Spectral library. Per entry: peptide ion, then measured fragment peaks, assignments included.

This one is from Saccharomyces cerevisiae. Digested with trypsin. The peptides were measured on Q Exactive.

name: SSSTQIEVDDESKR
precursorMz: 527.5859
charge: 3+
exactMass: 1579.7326
peaks:
  - [115.05, 10.97]
  - [120.08, 20.63]
  - [129.07, 24.19]
  - [129.10, 54.64]
  - [130.09, 12.21]
  - [131.12, 10.27]
  - [137.10, 10.58]
  - [143.12, 9.41]
  - [147.08, 36.84, "a2"]
  - [147.11, 10.03]
  - [155.13, 19.03]
  - [157.06, 28.22, "b2-H2O"]
  - [159.08, 14.16]
  - [169.06, 13.53]
  - [171.08, 12.83]
  - [175.07, 23.11, "b2"]
  - [175.12, 36.82, "y1"]
  - [185.06, 27.71]
  - [187.07, 31.98]
  - [197.13, 10.06]
  - [202.08, 59.86]
  - [214.15, 9.91]
  - [215.14, 10.17]
  - [226.08, 10.50]
  - [230.11, 14.05]
  - [243.13, 9.69]
  - [244.09, 19.17, "b3-H2O"]
  - [254.15, 12.01]
  - [268.21, 11.33]
  - [299.13, 12.49]
  - [314.10, 14.81]
  - [322.16, 18.10]
  - [325.11, 9.41]
  - [331.12, 9.22]
  - [355.24, 20.37]
  - [370.69, 73.49]
  - [377.68, 38.87]
  - [390.25, 10.63, "y3"]
  - [398.15, 9.36]
  - [426.28, 13.37]
  - [431.23, 37.79]
  - [480.23, 12.73, "y8-H2O 2+"]
  - [519.29, 17.49, "y4"]
  - [540.32, 30.52]
  - [545.77, 14.00, "y9 2+"]
  - [546.26, 24.65]
  - [600.80, 14.09, "y10-H2O 2+"]
  - [601.29, 16.80, "y10-NH3 2+"]
  - [634.31, 21.80, "y5"]
  - [643.31, 100.00]
  - [657.29, 15.86]
  - [668.38, 16.15]
  - [696.39, 8.95]
  - [725.40, 78.37]
  - [736.34, 17.16]
  - [738.35, 12.96, "y13-H2O 2+"]
  - [740.37, 50.10]
  - [749.34, 40.60, "y6"]
  - [754.35, 60.40]
  - [836.43, 10.93]
  - [848.41, 40.75, "y7"]
  - [854.44, 57.03]
  - [977.45, 43.55, "y8"]
  - [1090.54, 27.59, "y9"]
How sure: 0.99